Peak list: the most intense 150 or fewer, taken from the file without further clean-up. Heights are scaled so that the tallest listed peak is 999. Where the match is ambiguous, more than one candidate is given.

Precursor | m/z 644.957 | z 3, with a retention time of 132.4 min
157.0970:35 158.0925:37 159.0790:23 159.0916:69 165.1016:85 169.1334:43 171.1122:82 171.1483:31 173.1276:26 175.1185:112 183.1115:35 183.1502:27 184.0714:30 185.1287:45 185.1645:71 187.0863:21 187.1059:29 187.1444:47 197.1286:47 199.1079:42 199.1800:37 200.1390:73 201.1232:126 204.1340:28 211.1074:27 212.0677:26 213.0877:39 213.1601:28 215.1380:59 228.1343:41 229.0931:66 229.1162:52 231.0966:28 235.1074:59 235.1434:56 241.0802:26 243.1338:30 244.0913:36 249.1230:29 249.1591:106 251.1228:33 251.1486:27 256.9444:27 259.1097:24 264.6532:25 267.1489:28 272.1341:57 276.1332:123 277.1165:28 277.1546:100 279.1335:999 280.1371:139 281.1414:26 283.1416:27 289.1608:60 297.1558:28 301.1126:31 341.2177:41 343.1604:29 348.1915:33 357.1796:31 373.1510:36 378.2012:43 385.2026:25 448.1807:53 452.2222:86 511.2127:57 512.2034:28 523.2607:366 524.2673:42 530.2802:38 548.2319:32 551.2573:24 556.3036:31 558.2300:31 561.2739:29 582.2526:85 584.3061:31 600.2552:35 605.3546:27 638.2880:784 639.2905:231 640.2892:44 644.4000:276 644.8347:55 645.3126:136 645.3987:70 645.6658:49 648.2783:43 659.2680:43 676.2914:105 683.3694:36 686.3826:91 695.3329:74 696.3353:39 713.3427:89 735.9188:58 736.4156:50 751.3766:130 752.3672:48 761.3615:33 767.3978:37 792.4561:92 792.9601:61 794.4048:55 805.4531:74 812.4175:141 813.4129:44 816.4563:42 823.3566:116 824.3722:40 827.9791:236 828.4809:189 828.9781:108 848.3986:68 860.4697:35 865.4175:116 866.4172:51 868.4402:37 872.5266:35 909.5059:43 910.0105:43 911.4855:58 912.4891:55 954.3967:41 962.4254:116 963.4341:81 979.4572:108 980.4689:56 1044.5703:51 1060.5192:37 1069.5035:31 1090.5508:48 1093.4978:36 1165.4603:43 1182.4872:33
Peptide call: FQGDLDFMNNIDAYNR
Confidence: 0.99
Alternatives: none close
Modifications: none; Chemical formula: C84H121N23O28S; Theoretical neutral mass: 1931.8472 Da; Matched intensity: 32%; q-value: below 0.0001; Protein: Uncharacterized protein (aq_374, O66697); Position in protein: 171-186; Precursor neutral mass: 1931.849 Da
Explained peaks: 175.1185 y(1); 289.1608 y(2); 452.2222 y(3); 523.2607 y(4); 638.2880 y(5); 751.3766 y(6); 865.4175 y(7); 979.4572 y(8); 276.1332 b(2); 448.1807 b(4); 676.2914 b(6); 823.3566 b(7); 954.3967 b(8); 1182.4872 b(10); 158.0925 y(1)-NH3; 272.1341 y(2)-NH3; 962.4254 y(8)-NH3; 259.1097 b(2)-NH3; 659.2680 b(6)-NH3; 1165.4603 b(10)-NH3; 301.1126 internal QGD; 343.1604 internal NID; 524.2673 y(4) isotope; 639.2905 y(5) isotope; 640.2892 y(5) 2nd isotope; 866.4172 y(7) isotope; 963.4341 y(8)-NH3 isotope; 980.4689 y(8) isotope

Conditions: The sample was obtained from Aquifex aeolicus. The sample: strain: VF5; material: cells; medium: SME mineral medium with thiosulfate under H2/CO2; time: late exponential phase; extract: total protein extract (5% SDS), S-Trap digestion. Proteolytic enzyme: trypsin. How were the spectra acquired? On Q Exactive, using HCD.